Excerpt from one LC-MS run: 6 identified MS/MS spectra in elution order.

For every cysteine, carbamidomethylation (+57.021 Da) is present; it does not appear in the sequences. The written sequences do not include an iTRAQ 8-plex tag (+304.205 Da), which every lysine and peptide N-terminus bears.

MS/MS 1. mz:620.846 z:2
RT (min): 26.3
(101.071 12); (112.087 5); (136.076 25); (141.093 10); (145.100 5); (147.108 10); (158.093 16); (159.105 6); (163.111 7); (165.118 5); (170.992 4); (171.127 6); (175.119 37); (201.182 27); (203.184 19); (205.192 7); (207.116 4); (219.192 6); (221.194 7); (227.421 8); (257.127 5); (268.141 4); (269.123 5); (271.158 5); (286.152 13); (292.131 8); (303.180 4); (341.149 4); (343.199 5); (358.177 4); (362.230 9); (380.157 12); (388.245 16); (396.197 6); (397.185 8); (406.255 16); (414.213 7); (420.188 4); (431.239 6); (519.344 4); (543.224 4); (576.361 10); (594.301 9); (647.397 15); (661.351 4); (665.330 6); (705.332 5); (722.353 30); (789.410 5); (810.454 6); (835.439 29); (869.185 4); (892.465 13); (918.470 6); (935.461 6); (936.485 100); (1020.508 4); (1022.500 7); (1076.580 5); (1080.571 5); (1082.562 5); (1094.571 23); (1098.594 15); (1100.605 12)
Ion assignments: y1 +R at 175.119, y2 +Q at 303.180, y3 +Q at 431.239, y4 +Y at 594.301, y5 +A at 665.330, y6 +G at 722.353, y7 +L at 835.439, b1 +T at 406.255, b2 +L at 519.344, b3 +G at 576.361, b4 +A at 647.397, b5 +Y at 810.454, y1-NH3 at 158.093, y2-NH3 at 286.152, y3-NH3 at 414.213, y6-NH3 at 705.332, internal YQQ at 420.188, immonium Q at 101.071, immonium R-NH3 at 112.087, immonium Y at 136.076
Match: TLGAYQQR
Chance of being right: 0.99
Theoretical neutral mass: 1239.6878 Da

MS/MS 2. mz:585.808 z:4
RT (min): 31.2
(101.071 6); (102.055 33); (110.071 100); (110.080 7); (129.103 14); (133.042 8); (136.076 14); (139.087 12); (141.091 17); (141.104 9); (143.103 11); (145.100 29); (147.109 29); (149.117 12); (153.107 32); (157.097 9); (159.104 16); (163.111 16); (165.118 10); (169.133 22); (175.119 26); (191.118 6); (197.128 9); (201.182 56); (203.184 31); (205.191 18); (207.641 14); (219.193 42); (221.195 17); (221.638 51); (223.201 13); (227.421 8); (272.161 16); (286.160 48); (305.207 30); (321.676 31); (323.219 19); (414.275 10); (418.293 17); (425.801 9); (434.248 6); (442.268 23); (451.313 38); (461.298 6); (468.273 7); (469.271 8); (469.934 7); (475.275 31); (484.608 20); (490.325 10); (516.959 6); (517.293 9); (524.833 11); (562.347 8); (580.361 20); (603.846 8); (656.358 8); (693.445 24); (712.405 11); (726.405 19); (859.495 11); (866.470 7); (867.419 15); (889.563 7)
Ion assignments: y1 +R at 175.119, y4 +HKD at 859.495, y7^2 +FTV at 603.846, b1 +H at 442.268, b1^2 at 221.638, b2^2 +E at 286.160, b3^2 +A at 321.676, a1 at 414.275, immonium E at 102.055, immonium H at 110.071
Match: HEAFETDFTVHKDR
Chance of being right: 0.90
Theoretical neutral mass: 2339.2120 Da

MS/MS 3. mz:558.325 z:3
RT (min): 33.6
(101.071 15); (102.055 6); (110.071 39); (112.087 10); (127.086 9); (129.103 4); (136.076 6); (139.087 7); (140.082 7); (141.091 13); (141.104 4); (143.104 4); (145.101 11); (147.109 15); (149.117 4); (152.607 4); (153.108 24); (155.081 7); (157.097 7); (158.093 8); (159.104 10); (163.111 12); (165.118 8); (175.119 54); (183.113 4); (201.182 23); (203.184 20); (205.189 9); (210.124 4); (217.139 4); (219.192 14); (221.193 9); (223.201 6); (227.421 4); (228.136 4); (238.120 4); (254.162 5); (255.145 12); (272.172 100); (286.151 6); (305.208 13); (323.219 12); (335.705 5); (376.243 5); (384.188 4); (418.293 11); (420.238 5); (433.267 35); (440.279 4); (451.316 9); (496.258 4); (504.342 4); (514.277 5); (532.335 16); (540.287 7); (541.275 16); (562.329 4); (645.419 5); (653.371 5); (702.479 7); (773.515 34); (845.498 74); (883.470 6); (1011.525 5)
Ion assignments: y1 +R at 175.119, y2 +P at 272.172, y5^2 +LER at 335.705, b1 +Q at 433.267, b2 +V at 532.335, b3 +L at 645.419, y1-NH3 at 158.093, y2-H2O at 254.162, y2-NH3 at 255.145, y4-NH3 at 540.287, y5-NH3 at 653.371, y7-NH3 at 883.470, y8-NH3 at 1011.525, a2 at 504.342, immonium Q at 101.071, immonium E at 102.055, immonium R-NH3 at 112.087
Match: QVLQTELERPR
Chance of being right: 0.98
Theoretical neutral mass: 1671.9575 Da | Taxon: Capra hircus

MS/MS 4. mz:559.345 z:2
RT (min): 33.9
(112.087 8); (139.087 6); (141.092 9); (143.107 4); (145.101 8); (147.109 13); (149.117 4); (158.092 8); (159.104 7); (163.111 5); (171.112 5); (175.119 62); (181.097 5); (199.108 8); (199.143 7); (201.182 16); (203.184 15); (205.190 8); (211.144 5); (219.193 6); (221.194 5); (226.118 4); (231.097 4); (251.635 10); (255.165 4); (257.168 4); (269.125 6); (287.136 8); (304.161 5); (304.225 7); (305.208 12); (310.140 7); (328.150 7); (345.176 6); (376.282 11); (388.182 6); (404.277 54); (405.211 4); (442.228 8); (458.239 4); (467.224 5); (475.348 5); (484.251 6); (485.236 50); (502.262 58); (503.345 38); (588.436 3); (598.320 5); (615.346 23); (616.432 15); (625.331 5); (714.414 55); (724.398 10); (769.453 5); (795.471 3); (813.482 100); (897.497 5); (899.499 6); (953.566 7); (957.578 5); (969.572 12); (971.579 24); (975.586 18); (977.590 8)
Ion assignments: y1 +R at 175.119, y2 +E at 304.161, y3 +T at 405.211, y4 +P at 502.262, y4^2 at 251.635, y5 +I at 615.346, y6 +V at 714.414, b1 +V at 404.277, b2 +V at 503.345, b3 +I at 616.432, y1-NH3 at 158.092, y2-NH3 at 287.136, y3-NH3 at 388.182, y4-H2O at 484.251, y4-NH3 at 485.236, y5-NH3 at 598.320, a1 at 376.282, a3 at 588.436, internal PT-CO at 171.112, internal PT-H2O at 181.097, internal PT at 199.108, internal IP at 211.144, internal TE at 231.097, internal PTE-H2O at 310.140, internal PTE at 328.150, immonium R-NH3 at 112.087
Match: VVIPTER
Chance of being right: 0.99
Theoretical neutral mass: 1116.6810 Da

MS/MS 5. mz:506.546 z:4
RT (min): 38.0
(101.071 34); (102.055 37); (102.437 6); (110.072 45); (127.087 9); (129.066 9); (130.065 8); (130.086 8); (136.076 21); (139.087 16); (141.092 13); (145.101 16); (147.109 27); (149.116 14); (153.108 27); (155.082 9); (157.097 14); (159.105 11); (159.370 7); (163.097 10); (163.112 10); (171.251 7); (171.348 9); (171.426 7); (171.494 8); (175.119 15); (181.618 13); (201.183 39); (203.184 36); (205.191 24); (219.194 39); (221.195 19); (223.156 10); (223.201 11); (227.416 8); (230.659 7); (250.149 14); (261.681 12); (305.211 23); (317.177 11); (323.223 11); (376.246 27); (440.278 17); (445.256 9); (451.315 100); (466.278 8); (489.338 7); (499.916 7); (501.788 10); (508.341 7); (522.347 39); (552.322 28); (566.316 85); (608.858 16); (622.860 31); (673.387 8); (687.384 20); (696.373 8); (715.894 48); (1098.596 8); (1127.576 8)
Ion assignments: y1 +K at 451.315, y2 +A at 522.347, y2^2 at 261.681, b1 +A at 376.246, b2 +L at 489.338, b5^2 +EDR at 445.256, b6^2 +L at 501.788, b7^2 +E at 566.316, b8^2 +L at 622.860, b9^2 +E at 687.384, b10^2 +G at 715.894, immonium E at 102.055, whole tag at 305.211
Match: ALEDRLELEGAAK
Chance of being right: 0.99
Theoretical neutral mass: 2022.1571 Da | Taxon: Capra hircus

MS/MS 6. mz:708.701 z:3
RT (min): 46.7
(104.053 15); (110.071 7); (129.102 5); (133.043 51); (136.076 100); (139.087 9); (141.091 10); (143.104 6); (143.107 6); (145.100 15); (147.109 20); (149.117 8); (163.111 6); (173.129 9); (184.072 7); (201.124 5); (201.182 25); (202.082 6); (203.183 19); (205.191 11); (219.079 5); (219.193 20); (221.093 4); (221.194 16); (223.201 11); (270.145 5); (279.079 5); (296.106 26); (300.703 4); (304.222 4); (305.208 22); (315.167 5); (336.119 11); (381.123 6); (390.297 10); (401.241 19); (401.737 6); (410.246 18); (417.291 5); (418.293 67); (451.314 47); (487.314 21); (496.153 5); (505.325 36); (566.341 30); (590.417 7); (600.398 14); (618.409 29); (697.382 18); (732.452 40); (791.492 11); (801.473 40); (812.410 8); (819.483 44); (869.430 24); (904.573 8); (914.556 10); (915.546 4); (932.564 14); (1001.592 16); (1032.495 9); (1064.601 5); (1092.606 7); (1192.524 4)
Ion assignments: y1 +K at 451.314, y2 +D at 566.341, y3 +M at 697.382, y4 +D at 812.410, y5 +G at 869.430, y6 +Y at 1032.495, y7 +C at 1192.524, b1 +I at 418.293, b2 +S at 505.325, b3 +L at 618.409, b4 +N at 732.452, b5 +S at 819.483, b6 +L at 932.564, b7 +C at 1092.606, b2-H2O at 487.314, b3-H2O at 600.398, b5-H2O at 801.473, b6-H2O at 914.556, b6-NH3 at 915.546, a1 at 390.297, a3 at 590.417, a5 at 791.492, a6 at 904.573, a7 at 1064.601, internal SL-CO at 173.129, internal NS-H2O at 184.072, internal SL at 201.124, internal NS at 202.082, internal YG at 221.093, internal SLN at 315.167, internal YGD at 336.119, internal CYG at 381.123, immonium M at 104.053, immonium C(cam) at 133.043, immonium Y at 136.076
Match: ISLNSLCYGDMDK
Chance of being right: 0.99
Theoretical neutral mass: 2123.0852 Da

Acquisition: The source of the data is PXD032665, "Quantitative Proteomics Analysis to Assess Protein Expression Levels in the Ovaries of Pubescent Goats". The sample is from Capra hircus. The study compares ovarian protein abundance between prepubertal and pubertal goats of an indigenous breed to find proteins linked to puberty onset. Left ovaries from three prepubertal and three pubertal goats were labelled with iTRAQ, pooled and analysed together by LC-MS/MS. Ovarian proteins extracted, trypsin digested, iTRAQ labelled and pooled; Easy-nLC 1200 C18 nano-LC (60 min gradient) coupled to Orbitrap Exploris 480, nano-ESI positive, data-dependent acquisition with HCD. Sample details: strain: Anhui white goat; material: ovary; itraq mix: prepubertal and pubertal ovaries. Proteins were subjected to digestion with trypsin.